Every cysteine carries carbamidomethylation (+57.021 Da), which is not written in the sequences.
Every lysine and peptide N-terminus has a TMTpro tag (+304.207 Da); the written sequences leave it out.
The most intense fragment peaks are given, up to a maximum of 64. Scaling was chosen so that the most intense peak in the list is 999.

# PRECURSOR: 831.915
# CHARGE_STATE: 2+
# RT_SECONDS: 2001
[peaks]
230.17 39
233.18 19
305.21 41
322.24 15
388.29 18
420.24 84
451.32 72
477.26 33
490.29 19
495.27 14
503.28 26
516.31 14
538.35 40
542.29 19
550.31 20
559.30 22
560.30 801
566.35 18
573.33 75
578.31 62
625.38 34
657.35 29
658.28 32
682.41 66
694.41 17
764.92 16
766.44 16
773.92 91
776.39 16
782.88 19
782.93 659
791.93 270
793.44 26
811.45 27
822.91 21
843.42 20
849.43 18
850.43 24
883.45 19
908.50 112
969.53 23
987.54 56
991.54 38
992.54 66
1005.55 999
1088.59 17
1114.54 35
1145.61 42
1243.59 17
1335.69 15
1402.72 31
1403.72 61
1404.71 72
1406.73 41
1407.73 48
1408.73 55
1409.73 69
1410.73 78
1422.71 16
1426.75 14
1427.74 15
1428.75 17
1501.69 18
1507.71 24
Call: DGT[Phospho]PPEGSSK
Certainty: confident, 99%
Modified residues: phosphorylation on T3 | Elemental formula: C55[13C]14H114N13[15N]4O27P | Calculated monoisotopic mass: 1661.8159 Da | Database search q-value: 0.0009 | Neutral mass: 1661.815 Da | Residues the ladder does not order: none
Marked peaks: 451.32 (y1), 538.35 (y2), 625.38 (y3), 682.41 (y4), 811.45 (y5), 908.50 (y6), 1005.55 (y7), 503.28 (y7++), 1243.59 (y9), 420.24 (b1), 477.26 (b2), 658.28 (b3), 793.44 (y5-H2O), 987.54 (y7-H2O), 1088.59 (y8-H3PO4), 1145.61 (y9-H3PO4), 560.30 (b3-H3PO4), 657.35 (b4-H3PO4), 883.45 (b6-H3PO4), 782.93 (parent-H3PO4++), 822.91 (parent-H2O++), 305.21 (cleaved tag)

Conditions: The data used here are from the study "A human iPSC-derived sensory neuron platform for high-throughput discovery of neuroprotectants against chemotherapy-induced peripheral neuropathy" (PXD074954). Sample from Homo sapiens. Sample conditions: run type: fraction series; extract: Fe-NTA phosphopeptide enrichment; fraction: 8. The digesting enzyme was trypsin. The instrument in this experiment was Orbitrap Ascend; ions were fragmented by HCD.